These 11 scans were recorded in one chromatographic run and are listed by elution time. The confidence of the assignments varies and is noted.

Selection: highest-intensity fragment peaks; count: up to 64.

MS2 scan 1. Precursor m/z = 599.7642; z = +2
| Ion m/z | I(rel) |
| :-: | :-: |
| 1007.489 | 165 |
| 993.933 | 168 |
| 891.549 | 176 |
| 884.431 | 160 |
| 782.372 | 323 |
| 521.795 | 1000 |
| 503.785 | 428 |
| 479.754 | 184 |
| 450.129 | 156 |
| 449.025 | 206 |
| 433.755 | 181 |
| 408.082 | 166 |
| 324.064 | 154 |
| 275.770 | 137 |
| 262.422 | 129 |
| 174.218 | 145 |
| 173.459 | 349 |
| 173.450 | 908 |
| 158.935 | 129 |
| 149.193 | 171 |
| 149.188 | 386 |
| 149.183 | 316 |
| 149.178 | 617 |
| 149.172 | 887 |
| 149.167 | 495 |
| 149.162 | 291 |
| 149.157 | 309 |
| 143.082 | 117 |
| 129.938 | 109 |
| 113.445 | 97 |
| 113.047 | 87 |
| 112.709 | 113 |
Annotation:
  143.082 b2+
  782.372 y7+
Top candidate: AANC[Carbamidomethyl]TNTTM[Oxidation]AK
Confidence: about even

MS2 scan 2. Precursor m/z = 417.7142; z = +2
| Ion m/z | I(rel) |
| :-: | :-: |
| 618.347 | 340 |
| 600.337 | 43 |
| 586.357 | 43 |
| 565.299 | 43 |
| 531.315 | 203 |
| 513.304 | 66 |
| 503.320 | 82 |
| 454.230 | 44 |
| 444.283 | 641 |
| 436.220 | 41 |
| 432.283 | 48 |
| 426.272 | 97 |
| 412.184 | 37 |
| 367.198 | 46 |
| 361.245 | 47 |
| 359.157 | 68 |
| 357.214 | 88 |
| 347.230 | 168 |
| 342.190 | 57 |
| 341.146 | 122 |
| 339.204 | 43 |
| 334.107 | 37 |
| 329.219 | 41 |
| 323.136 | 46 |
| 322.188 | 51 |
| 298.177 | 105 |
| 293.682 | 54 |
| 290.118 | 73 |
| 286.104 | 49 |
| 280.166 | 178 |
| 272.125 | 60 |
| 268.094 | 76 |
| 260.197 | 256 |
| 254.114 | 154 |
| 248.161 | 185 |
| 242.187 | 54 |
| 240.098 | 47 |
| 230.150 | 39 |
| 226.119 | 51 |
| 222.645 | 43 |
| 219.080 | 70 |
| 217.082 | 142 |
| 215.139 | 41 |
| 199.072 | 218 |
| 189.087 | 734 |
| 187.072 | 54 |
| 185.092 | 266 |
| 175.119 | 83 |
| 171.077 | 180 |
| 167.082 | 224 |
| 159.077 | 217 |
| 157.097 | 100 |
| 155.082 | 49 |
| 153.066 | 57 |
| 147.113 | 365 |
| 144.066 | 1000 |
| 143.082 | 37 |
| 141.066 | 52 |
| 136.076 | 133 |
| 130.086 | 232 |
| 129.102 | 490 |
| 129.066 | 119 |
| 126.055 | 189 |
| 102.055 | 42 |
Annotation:
  129.102 y1-H2O+
  130.086 y1-NH3+
  147.113 y1+
  157.097 int SP-CO
  167.082 int SP-H2O
  185.092 int SP
  189.087 a2+
  199.072 b2-H2O+
  217.082 b2+
  222.645 y4++
  242.187 y2-H2O+
  254.114 int SSP-H2O
  260.197 y2+
  272.125 int SSP
  280.166 int PSL-H2O
  286.104 b3-H2O+
  298.177 int PSL
  329.219 y3-H2O+
  347.230 y3+
  359.157 int SSPS
  426.272 y4-H2O+
  444.283 y4+
  513.304 y5-H2O+
  531.315 y5+
  600.337 y6-H2O+
  618.347 y6+
Top candidate: DTSSPSLK
Confidence: almost certain
PTMs: none
Error: +0.9 ppm
Protein: Lipoprotein (HMPREF0397_1916, D5RFD1)

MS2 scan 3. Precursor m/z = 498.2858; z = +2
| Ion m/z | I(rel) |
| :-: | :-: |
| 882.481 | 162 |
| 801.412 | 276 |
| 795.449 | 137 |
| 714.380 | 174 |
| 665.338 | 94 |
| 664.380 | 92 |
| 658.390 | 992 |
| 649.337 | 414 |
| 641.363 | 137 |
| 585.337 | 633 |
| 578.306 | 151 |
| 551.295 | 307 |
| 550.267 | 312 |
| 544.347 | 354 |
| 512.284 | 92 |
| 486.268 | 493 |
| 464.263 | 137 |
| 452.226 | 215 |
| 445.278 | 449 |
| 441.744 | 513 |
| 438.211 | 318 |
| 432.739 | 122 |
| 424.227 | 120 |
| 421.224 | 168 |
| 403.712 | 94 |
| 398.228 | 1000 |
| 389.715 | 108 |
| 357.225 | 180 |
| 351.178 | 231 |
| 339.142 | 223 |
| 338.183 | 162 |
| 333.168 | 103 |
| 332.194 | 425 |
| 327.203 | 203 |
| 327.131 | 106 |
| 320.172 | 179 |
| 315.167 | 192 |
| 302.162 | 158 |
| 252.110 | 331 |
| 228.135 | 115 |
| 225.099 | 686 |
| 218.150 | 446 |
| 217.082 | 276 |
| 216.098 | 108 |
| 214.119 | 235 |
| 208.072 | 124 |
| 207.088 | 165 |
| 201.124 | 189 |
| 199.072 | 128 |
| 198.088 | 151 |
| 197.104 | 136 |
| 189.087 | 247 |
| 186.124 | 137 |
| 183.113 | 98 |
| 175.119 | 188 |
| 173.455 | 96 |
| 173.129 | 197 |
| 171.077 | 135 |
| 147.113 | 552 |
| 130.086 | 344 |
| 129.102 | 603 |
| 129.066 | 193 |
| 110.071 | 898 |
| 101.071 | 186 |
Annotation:
  110.071 imm H
  129.102 y1-H2O+
  130.086 y1-NH3+
  147.113 y1+
  173.129 a2+
  183.113 b2-H2O+
  186.124 int NV-CO
  197.104 int SH-CO
  201.124 b2+
  207.088 int SH-H2O
  214.119 int NV
  218.150 y2+
  225.099 int SH
  228.135 int LN
  252.110 int HN
  315.167 y3-NH3+
  320.172 b3-H2O+
  327.203 int NVL
  332.194 y3+
  338.183 b3+
  339.142 int SHN
  351.178 int HNV
  389.715 b7++
  398.228 y7++
  432.739 y8-H2O++
  438.211 int SHNV
  441.744 y8++
  445.278 y4+
  452.226 b4+
  464.263 int HNVL
  544.347 y5+
  551.295 b5+
  641.363 y6-NH3+
  658.390 y6+
  664.380 b6+
  795.449 y7+
  882.481 y8+
Top candidate: ISHNVLNAK
Confidence: almost certain
PTMs: none
Error: +1.1 ppm
Protein: Protein translocase subunit SecA (secA, D5RFL2)
Probably co-isolated: GASEVEVM[Oxidation]R (2+, m/z 497.24): b2+ 129.066, y1+ 175.119, b3+ 216.098, y3+ 421.224, y4+ 550.267, y5+ 649.337

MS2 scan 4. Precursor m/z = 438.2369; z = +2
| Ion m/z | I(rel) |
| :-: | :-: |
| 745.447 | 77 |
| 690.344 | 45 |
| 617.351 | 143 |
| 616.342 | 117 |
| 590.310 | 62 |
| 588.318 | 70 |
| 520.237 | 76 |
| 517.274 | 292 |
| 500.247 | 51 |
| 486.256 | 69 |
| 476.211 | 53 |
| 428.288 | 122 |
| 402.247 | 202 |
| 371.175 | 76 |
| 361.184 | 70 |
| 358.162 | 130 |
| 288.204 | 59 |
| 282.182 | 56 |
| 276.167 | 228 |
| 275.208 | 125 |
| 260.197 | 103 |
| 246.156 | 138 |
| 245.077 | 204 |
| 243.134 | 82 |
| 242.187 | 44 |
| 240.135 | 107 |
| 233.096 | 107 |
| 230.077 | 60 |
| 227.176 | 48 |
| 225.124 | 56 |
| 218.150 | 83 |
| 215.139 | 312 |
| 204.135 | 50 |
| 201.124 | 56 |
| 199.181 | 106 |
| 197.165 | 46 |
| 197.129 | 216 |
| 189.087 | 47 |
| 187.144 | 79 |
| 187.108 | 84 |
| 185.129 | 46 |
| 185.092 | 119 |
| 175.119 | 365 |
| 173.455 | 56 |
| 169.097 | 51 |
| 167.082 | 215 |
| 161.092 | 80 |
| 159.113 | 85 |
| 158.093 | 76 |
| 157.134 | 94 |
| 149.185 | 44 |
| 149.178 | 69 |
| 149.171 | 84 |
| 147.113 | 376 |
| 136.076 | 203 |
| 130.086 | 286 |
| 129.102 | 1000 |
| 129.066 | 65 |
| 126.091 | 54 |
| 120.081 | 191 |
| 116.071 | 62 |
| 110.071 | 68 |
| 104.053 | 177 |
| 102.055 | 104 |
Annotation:
  129.102 y1-H2O+
  130.086 y1-NH3+
  147.113 y1+
  161.092 a2+
  189.087 b2+
  201.124 y2-NH3+
  218.150 y2+
  428.288 y4+
  588.318 y5+
Top candidate: TSVC[Carbamidomethyl]PLAK
Confidence: highly likely
PTMs: carbamidomethylation on C4
Error: +1.2 ppm
Protein: ThiF family protein (HMPREF0397_0601, D5RBL6)

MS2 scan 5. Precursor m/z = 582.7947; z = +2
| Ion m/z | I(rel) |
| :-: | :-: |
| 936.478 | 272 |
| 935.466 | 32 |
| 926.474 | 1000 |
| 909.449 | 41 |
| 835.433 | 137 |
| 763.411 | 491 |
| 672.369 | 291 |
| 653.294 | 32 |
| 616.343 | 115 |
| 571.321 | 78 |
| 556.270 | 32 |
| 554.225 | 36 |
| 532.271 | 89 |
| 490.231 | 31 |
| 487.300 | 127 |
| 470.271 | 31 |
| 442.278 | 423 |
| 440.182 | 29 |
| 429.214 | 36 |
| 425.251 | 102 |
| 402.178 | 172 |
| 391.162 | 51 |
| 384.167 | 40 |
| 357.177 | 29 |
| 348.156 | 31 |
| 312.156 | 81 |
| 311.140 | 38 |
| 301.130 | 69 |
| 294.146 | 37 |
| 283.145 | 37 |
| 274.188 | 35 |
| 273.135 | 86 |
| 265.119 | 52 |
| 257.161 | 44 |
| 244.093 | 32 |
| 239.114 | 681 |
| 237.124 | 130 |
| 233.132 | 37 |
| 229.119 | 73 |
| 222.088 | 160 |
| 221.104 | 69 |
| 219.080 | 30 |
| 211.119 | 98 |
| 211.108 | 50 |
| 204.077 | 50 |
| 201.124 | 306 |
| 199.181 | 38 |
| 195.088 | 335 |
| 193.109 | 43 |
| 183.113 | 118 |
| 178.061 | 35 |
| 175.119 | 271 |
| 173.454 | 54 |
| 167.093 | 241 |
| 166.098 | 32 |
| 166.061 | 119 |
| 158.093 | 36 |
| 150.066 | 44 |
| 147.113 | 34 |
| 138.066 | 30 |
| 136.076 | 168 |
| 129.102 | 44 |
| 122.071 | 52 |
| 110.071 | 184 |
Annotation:
  110.071 imm H
  136.076 imm Y
  158.093 y1-NH3+
  175.119 y1+
  211.119 a2+
  221.104 b2-H2O+
  239.114 b2+
  244.093 int EN
  257.161 y2-NH3+
  273.135 int HY-CO
  274.188 y2+
  283.145 int YF-CO
  301.130 int HY
  311.140 int YF
  384.167 b3-H2O+
  391.162 int FEN
  402.178 b3+
  440.182 int YFE
  470.271 y4-NH3+
  487.300 y4+
  490.231 int FENV
  532.271 y8++
  554.225 int YFEN
  616.343 y5+
  763.411 y6+
  909.449 y7-NH3+
  926.474 y7+
Top candidate: THYFENVVR
Confidence: almost certain
PTMs: none
Error: +2.1 ppm
Protein: CRISPR-associated regulatory protein, DevR family (cst2, D5RD29)

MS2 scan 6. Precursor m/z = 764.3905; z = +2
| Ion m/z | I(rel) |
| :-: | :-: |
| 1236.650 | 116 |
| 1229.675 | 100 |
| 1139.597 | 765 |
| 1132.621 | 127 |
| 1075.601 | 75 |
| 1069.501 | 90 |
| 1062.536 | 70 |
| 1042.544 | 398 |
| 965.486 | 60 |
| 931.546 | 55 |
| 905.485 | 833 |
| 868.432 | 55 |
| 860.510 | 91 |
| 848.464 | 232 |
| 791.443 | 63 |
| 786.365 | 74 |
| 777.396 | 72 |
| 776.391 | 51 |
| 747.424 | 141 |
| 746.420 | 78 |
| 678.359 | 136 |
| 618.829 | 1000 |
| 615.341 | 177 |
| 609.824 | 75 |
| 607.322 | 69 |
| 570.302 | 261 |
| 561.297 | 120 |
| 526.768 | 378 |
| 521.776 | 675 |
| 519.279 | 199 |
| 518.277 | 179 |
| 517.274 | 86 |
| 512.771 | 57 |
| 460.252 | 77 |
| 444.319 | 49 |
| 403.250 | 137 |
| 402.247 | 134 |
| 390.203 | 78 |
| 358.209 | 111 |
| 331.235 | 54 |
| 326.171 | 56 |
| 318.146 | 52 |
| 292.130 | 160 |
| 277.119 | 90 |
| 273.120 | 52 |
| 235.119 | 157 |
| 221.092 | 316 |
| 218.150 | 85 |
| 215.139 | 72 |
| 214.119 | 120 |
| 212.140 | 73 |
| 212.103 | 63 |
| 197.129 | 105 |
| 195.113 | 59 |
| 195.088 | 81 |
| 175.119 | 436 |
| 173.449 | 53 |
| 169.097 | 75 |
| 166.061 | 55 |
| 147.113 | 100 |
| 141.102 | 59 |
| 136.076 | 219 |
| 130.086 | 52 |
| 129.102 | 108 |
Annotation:
  136.076 imm Y
  141.102 int AP-CO
  169.097 int AP
  175.119 y1+
  195.088 int HG
  195.113 int PP
  221.092 b2+
  235.119 int PH
  273.120 y2-NH3+
  292.130 b3+
  460.252 y4+
  512.771 y10-H2O++
  521.776 y10++
  561.297 y11-H2O++
  570.302 y11++
  607.322 y5+
  609.824 y12-H2O++
  618.829 y12++
  678.359 y6+
  791.443 y7+
  848.464 y8+
  905.485 y9+
  1042.544 y10+
  1139.597 y11+
  1236.650 y12+
Top candidate: YGAPPHGGLAFGIDR
Confidence: almost certain
PTMs: none
Error: +2.2 ppm
Protein: Aspartate--tRNA ligase (aspS, Q8RGJ4)

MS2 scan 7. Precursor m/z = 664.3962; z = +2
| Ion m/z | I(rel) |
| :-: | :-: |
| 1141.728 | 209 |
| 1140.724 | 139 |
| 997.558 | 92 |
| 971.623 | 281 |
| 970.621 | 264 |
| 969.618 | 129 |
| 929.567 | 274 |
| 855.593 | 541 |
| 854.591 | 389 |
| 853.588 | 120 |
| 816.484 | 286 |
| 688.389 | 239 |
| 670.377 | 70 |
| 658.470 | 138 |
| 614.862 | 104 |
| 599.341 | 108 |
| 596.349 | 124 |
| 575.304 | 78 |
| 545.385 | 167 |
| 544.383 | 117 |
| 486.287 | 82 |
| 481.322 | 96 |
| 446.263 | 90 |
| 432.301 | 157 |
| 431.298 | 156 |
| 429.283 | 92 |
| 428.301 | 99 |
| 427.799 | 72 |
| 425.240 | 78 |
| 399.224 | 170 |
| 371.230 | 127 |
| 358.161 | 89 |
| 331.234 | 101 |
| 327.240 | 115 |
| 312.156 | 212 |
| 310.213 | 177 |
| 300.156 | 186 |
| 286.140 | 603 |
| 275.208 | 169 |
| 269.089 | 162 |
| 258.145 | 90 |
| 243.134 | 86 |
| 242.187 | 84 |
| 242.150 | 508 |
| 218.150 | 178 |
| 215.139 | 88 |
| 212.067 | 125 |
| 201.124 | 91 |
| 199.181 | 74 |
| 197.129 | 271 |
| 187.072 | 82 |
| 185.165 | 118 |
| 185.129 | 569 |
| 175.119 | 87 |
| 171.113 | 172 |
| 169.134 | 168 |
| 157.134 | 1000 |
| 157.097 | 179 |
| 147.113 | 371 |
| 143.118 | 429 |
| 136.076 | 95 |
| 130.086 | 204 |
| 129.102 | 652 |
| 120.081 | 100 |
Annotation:
  129.102 a2+
  130.086 y1-NH3+
  147.113 y1+
  157.097 b2+
  201.124 y2-NH3+
  218.150 y2+
  258.145 a3+
  286.140 b3+
  300.156 int GEI
  331.234 y3+
  358.161 int LED
  371.230 a4+
  399.224 b4+
  446.263 y4+
  575.304 y5+
  614.862 y11++
  670.377 y6-H2O+
  688.389 y6+
  816.484 y7+
  929.567 y8+
  997.558 b9+
Top candidate: VGEILKLEDLAK
Confidence: almost certain
PTMs: none
Error: +1.5 ppm
Protein: Fructose-1,6-bisphosphatase (glpX, D5RCD7)

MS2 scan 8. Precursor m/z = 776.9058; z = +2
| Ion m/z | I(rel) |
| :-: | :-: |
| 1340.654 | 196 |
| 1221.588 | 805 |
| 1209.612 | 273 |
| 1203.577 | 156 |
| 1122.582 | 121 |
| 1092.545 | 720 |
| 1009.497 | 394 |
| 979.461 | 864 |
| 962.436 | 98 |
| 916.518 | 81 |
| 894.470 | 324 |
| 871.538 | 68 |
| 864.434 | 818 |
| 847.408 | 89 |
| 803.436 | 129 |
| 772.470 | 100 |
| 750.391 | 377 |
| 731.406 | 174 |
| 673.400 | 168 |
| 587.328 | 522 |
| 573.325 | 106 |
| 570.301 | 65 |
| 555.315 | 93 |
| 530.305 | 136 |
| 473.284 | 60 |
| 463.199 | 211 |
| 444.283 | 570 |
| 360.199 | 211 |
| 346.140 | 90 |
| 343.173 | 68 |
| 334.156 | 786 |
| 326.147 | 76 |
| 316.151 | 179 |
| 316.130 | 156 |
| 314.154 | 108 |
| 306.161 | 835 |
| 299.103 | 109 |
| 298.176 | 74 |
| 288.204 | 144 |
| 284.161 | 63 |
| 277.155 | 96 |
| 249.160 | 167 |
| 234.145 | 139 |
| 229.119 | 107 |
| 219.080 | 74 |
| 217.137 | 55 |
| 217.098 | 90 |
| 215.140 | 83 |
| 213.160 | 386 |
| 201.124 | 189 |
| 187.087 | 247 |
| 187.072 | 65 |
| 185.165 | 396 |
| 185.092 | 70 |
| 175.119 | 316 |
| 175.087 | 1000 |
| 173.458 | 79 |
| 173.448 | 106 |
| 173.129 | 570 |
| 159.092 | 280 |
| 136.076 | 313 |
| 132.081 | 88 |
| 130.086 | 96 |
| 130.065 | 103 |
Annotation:
  136.076 imm Y
  175.119 y1+
  185.165 a2+
  213.160 b2+
  288.204 y2+
  731.406 y6+
  894.470 y7+
  1009.497 y8+
  1122.582 y9+
  1209.612 y10+
  1340.654 y11+
Top candidate: VLMSIDYSQVELR
Confidence: almost certain
PTMs: none
Error: +0.2 ppm
Protein: DNA polymerase I (polA, D5RBN6)
Probably co-isolated: FWEIDNYGGIGQR (2+, m/z 777.87): b2+ 334.156, y3+ 360.199, b3+ 463.199, y4+ 473.284, y5+ 530.305, y6+ 587.328, y7+ 750.391, y8+ 864.434, y9+ 979.461, y10+ 1092.545, y11+ 1221.588

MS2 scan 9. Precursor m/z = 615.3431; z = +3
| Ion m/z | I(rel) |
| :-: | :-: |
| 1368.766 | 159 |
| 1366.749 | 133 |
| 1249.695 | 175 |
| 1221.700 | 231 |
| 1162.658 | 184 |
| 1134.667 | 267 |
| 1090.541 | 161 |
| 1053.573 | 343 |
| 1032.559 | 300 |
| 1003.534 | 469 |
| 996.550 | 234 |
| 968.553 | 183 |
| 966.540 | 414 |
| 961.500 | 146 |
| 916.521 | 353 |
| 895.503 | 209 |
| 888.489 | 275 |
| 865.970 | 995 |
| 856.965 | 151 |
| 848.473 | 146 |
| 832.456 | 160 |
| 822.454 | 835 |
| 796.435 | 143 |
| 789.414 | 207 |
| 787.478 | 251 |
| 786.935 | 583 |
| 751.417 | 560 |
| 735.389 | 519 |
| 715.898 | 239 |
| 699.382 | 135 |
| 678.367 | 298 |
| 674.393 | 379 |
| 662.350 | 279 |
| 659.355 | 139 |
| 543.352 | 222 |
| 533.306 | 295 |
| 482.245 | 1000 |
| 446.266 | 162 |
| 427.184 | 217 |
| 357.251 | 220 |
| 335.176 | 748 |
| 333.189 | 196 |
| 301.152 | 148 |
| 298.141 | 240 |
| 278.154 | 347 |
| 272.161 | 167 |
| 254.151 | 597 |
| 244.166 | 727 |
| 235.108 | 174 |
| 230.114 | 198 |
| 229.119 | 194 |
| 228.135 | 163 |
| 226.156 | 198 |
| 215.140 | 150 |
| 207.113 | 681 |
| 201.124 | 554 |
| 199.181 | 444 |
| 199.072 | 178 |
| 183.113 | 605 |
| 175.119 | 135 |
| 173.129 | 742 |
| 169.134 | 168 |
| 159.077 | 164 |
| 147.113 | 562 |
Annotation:
  147.113 y1+
  159.077 int SA
  173.129 a2+
  183.113 b2-H2O+
  201.124 b2+
  230.114 int SAA
  244.166 a3+
  254.151 b3-H2O+
  272.161 b3+
  278.154 y2+
  301.152 int SAAA
  335.176 y3+
  482.245 y4+
  659.355 y12++
  678.367 y6+
  715.898 y13++
  735.389 y7+
  751.417 y14++
  786.935 y15++
  822.454 y16++
  848.473 y8+
  856.965 y17-H2O++
  865.970 y17++
  968.553 a10+
  996.550 b10+
  1032.559 y10+
Top candidate: LSAAAIREPSLGPVFGMK
Confidence: almost certain
PTMs: none
Error: +2.6 ppm
Protein: Formate--tetrahydrofolate ligase (fhs, Q8RHF4)
Probably co-isolated: ESVELMSVLPK (2+, m/z 616.33): y3+ 357.251, y5+ 543.352, y6+ 674.393, y7+ 787.478, y8+ 916.521

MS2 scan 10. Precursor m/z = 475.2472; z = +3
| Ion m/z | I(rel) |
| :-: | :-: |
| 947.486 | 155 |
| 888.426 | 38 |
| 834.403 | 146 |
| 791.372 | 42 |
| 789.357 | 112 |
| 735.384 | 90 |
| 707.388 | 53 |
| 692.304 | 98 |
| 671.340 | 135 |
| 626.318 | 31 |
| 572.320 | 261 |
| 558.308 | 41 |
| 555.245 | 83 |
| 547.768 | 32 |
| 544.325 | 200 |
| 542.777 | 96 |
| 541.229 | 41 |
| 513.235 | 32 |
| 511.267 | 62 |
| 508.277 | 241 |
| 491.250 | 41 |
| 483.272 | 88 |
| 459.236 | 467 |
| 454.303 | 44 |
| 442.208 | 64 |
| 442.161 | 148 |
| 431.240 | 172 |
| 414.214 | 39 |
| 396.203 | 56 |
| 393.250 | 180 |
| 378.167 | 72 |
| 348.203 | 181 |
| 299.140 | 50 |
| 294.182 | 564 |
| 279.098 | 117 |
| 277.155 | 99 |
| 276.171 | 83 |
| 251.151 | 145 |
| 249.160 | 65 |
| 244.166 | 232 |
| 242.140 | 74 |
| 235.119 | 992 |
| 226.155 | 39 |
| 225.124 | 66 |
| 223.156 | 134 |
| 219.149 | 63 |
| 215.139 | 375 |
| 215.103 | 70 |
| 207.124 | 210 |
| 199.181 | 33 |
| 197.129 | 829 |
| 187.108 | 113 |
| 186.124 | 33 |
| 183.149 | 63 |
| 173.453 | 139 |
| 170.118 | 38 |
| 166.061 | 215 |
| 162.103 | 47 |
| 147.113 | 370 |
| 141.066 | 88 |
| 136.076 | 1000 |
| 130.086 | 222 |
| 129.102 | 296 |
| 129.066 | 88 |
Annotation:
  129.102 y1-H2O+
  130.086 y1-NH3+
  136.076 imm Y
  147.113 y1+
  187.108 int DV-CO
  197.129 y3++
  207.124 int PH-CO
  215.103 int DV
  215.139 a2+
  223.156 int HL-CO
  225.124 b2-H2O+
  235.119 int PH
  251.151 int HL
  276.171 y2-H2O+
  277.155 y2-NH3+
  279.098 int YD
  294.182 y2+
  348.203 int LPH
  378.167 int YDV
  393.250 y3+
  414.214 int HLY
  442.161 int YYD
  459.236 b4-H2O+
  491.250 y4-NH3+
  508.277 y4+
  511.267 int PHLY
  541.229 int YYDV
  542.777 y8++
  555.245 int LYYD
  572.320 b5-H2O+
  671.340 y5+
  735.384 b6-H2O+
  789.357 int PHLYYD
  834.403 y6+
  947.486 y7+
Top candidate: ELPHLYYDVFK
Confidence: almost certain
PTMs: none
Error: +1.0 ppm
Protein: Uncharacterized protein (HMPREF0397_1321, D5RDN6)

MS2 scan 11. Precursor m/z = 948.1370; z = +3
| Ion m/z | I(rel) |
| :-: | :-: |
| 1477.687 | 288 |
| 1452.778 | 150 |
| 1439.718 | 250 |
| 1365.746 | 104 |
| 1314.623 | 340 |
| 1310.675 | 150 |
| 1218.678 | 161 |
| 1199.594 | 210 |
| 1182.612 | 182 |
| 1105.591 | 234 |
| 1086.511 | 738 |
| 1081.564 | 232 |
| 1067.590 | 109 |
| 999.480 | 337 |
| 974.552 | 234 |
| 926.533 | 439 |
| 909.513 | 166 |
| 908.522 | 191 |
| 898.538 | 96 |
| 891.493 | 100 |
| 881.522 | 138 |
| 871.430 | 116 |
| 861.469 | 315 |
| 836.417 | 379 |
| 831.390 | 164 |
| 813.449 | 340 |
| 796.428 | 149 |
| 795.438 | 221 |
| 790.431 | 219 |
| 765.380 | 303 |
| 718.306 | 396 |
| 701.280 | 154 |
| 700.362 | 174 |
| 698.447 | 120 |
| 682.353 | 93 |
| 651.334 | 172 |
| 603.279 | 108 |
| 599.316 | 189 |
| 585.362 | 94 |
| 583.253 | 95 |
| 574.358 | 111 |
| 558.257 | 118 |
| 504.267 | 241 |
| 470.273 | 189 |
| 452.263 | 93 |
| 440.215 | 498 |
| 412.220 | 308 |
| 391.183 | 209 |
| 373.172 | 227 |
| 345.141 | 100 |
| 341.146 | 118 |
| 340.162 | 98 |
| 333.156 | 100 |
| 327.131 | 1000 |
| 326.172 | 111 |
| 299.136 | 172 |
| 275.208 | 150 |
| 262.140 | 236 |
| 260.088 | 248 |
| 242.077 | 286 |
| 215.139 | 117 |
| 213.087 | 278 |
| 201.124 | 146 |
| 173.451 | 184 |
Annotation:
  201.124 int IS
  213.087 int PD
  215.139 int TI
  262.140 y2+
  326.172 y5++
  327.131 int PDN
  333.156 int ANF
  340.162 b3-NH3+
  373.172 y3-H2O+
  391.183 y3+
  440.215 int IPDN
  452.263 b4-H2O+
  470.273 b4+
  504.267 y4+
  599.316 b5+
  603.279 int PDNLY
  651.334 y5+
  682.353 b6-H2O+
  700.362 b6+
  718.306 int PDNLYD
  765.380 y6+
  795.438 b7-H2O+
  796.428 b7-NH3+
  813.449 b7+
  836.417 y7+
  898.538 a8+
  908.522 b8-H2O+
  909.513 b8-NH3+
  926.533 b8+
  999.480 y8+
  1086.511 y9+
  1199.594 y10+
  1314.623 y11+
  1365.746 b12+
  1477.687 y12+
Top candidate: NNKLETIIPDNLYDISYANFIEDK
Confidence: highly likely
PTMs: none
Error: -6.4 ppm
Protein: Peptidase, S9A/B/C family, catalytic domain protein (dap2, D5RCG9)

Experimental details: Sample: Fusobacterium nucleatum subsp. nucleatum ATCC 23726. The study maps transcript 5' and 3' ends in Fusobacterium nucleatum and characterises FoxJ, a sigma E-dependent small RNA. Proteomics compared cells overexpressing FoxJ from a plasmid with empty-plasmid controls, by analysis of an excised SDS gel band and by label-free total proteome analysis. Conditions of this sample: strain: ATCC 23726; material: cells; genome: NZ_CP028109.1. Proteolysis: trypsin. Run on Orbitrap Fusion, fragmented with HCD.